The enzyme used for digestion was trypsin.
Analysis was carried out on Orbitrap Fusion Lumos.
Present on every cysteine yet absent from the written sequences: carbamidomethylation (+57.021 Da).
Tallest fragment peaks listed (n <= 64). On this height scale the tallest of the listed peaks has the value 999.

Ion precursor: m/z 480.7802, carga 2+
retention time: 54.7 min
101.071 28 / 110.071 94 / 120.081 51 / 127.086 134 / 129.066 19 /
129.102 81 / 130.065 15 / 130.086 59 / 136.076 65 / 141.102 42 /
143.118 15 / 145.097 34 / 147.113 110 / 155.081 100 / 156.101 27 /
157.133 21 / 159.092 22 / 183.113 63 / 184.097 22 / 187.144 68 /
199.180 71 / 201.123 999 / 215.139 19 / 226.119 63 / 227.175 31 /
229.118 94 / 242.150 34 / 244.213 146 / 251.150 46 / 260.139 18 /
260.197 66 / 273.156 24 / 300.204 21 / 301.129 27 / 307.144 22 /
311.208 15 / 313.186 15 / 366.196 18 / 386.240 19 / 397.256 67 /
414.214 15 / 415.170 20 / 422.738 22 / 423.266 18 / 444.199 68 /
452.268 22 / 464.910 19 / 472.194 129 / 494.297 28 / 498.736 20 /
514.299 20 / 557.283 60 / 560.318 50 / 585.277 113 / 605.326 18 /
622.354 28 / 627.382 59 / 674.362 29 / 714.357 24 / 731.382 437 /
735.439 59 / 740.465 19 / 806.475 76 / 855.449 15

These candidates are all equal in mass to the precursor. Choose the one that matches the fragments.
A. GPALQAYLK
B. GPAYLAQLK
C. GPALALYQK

A fits best.

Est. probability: 0.99
Peak labels:
mz,ion
147.113,y1+
260.197,y2+
494.297,y4+
622.354,y5+
735.439,y6+
806.475,y7+
452.268,y8++
155.081,b2+
226.119,b3+
129.102,y1-H2O+
130.086,y1-NH3+
605.326,y5-NH3+
127.086,a2+
101.071,Imm-Q
136.076,Imm-Y